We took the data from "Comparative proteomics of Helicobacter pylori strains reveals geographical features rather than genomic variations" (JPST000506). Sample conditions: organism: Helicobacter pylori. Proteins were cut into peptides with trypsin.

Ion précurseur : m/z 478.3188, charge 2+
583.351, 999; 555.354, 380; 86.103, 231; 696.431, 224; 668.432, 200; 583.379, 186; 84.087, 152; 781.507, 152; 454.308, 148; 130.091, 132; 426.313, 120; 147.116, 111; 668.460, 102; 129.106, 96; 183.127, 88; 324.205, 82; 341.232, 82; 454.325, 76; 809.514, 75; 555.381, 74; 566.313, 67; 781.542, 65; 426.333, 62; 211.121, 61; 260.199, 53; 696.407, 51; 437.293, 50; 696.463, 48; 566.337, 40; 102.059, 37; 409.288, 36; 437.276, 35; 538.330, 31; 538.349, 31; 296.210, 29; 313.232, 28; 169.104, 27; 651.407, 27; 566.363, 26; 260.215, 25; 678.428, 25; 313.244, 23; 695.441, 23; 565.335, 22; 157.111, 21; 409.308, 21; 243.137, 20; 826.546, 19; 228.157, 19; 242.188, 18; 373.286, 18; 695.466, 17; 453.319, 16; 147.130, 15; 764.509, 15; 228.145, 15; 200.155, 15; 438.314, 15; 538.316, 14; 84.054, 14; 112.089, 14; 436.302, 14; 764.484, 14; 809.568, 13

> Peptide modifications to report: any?
No modifications to list.

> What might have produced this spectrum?
RALLEILK
Probability correct: 99%
Other contenders: -

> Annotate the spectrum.
147.116,y1
260.199,y2
373.286,y3
228.145,b2
341.232,b3
454.308,b4
583.351,b5
696.431,b6
809.514,b7
130.091,y1-NH3
242.188,y2-H2O
781.507,y7-H2O
211.121,b2-NH3
324.205,b3-NH3
436.302,b4-H2O
437.293,b4-NH3
565.335,b5-H2O
566.337,b5-NH3
678.428,b6-H2O
200.155,a2
313.232,a3
426.313,a4
555.354,a5
243.137,int(LE)
112.089,imm R-NH3

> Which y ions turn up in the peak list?
y1, y2 and y3.

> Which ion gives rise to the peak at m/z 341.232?
m/z: 341.232 | Ion: b3 | Description: the first 3 residues (RAL), charge 1+